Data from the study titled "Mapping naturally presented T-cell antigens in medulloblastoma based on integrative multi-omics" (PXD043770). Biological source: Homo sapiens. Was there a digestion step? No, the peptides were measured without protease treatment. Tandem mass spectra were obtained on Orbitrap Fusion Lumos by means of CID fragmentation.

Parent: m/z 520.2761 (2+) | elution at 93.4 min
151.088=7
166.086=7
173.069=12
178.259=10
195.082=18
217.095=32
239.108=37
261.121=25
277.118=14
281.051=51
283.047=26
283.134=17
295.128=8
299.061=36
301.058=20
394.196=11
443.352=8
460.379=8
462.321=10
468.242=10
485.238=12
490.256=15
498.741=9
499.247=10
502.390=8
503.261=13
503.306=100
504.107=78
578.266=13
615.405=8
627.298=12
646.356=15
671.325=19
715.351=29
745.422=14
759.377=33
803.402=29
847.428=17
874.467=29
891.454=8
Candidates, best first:
- SAFINLVEF | fairly high, 90%
Molecular formula: C50H74N10O14; Mass error: -0.9 ppm; Share of listed intensity explained: 12%; Protein match: DNA-dependent protein kinase catalytic subunit (PRKDC, P78527); Location: 621-629; Taxon: Homo sapiens; Neutral mass: 1038.538 Da
Fragment annotation: 874.467 [b8]; 646.356 [b6]; 277.118 [y2-18]; 745.422 [b7]; 394.196 [y3]; 295.128 [y2]; 166.086 [y1]